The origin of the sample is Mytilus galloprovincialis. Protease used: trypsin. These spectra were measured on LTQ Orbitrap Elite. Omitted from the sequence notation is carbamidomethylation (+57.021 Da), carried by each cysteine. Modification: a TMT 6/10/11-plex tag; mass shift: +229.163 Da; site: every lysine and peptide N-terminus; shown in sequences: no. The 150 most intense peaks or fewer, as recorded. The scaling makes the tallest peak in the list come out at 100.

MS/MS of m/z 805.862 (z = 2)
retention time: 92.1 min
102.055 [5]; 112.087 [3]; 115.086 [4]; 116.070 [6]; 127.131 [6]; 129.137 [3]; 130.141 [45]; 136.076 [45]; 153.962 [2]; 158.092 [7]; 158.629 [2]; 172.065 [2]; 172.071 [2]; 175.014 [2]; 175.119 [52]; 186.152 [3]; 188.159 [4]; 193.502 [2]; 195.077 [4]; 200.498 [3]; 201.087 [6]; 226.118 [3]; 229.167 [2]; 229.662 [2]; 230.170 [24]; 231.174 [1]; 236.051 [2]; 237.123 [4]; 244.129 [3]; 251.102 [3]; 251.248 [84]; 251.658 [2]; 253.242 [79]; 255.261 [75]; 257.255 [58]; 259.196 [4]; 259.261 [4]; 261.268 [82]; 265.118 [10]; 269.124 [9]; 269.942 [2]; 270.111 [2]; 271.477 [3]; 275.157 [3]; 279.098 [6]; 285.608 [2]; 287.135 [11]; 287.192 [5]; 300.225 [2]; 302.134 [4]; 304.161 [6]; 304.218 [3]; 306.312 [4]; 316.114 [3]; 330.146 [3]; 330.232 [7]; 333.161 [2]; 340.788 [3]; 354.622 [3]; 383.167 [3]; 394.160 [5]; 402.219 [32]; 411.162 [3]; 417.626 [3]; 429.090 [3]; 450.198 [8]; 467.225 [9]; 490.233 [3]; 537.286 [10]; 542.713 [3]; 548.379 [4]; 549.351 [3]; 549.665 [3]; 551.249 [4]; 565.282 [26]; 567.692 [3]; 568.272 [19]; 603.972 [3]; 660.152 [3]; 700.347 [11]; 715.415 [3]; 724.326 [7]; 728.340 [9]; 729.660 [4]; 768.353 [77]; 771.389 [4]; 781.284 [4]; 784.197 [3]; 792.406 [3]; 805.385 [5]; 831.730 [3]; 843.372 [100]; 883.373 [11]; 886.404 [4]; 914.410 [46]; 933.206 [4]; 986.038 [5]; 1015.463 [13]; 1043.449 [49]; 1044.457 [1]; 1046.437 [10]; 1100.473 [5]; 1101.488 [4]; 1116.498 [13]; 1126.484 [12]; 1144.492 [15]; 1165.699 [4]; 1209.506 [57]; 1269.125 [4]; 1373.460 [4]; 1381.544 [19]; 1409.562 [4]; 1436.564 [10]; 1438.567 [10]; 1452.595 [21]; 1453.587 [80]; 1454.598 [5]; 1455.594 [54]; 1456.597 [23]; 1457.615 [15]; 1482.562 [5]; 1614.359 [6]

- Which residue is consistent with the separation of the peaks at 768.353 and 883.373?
  Taking the difference yields 115.020, in agreement with aspartate (D), residue mass 115.027.

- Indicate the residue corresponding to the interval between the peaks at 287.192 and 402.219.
  The gap is 115.027, which matches aspartate (D), residue mass 115.027.

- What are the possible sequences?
  GDYYDAETYER (0.99)

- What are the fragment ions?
  - y1 +R, 175.119
- y2 +E, 304.161
- y3 +Y, 467.225
- y4 +T, 568.272
- y6 +AE, 768.353
- y7 +D, 883.373
- y8 +Y, 1046.437
- y9 +Y, 1209.506
- b1 +G, 287.192
- b2 +D, 402.219
- b3 +Y, 565.282
- b4 +Y, 728.340
- b5 +D, 843.372
- b6 +A, 914.410
- b7 +E, 1043.449
- b8 +T, 1144.492
- y1-NH3, 158.092
- y2-NH3, 287.135
- y3-NH3, 450.198
- y4-NH3, 551.249
- b8-H2O, 1126.484
- a1, 259.196
- a3, 537.286
- a4, 700.347
- a7, 1015.463
- a8, 1116.498
- internal-AE, 201.087
- internal-TY-CO, 237.123
- internal-DY-CO, 251.102
- internal-TY, 265.118
- internal-DY, 279.098
- internal-AET, 302.134
- internal-DAE, 316.114
- internal-ETY, 394.160
- immonium E, 102.055
- immonium R-NH3, 112.087
- immonium Y, 136.076
- intact tag, 230.170
- tag reporter, 127.131
- tag reporter, 129.137
- tag reporter, 130.141
- intact tag isotope, 231.174
- b7 isotope, 1044.457

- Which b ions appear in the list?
  b1, b2, b3, b4, b5, b6, b7 and b8.

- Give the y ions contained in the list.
  y1, y2, y3, y4, y6, y7, y8 and y9.